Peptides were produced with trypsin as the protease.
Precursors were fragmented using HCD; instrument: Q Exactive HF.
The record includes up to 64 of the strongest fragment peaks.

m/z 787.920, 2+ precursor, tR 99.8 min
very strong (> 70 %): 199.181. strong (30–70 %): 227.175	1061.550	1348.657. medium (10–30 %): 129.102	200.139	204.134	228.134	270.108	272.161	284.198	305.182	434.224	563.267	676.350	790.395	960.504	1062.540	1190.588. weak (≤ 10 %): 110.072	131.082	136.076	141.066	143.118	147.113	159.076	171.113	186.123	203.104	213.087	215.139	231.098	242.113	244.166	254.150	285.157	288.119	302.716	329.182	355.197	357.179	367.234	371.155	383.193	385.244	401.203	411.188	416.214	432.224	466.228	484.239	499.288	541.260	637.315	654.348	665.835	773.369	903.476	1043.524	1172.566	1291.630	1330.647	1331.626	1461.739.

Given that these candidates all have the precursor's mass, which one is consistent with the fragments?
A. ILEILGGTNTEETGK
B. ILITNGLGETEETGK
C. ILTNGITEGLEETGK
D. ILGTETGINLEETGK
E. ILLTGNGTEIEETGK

Pick D, ILGTETGINLEETGK. Matched b and y ions per candidate: 8 for A, 8 for B, 10 for C, 17 for D and 9 for E.

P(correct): 99%
Annotated peaks:
ion	m/z
y1	147.113
y2	204.134
y3	305.182
y4	434.224
y5	563.267
y6	676.350
y7	790.395
y8	903.476
y9	960.504
y10	1061.550
y11	1190.588
y12	1291.630
y13	1348.657
y14	1461.739
b2	227.175
b3	284.198
b4	385.244
y1-H2O	129.102
y2-H2O	186.123
y4-H2O	416.214
y7-NH3	773.369
y12-H2O(2+)	637.315
y13-H2O	1330.647
y13-NH3	1331.626
b4-H2O	367.234
b7-H2O	654.348
a2	199.181
int. GT-CO	131.082
int. GT-H2O	141.066
int. LG-CO	143.118
int. GT	159.076
int. LG	171.113
int. IN-CO	200.139
int. TE-CO	203.104
int. TE-H2O	213.087
int. IN	228.134
int. TE	231.098
int. LGT-H2O	254.150
int. GTE-H2O	270.108
int. LGT	272.161
int. GIN	285.157
int. GTE	288.119
int. NLE	357.179
int. LGTE	401.203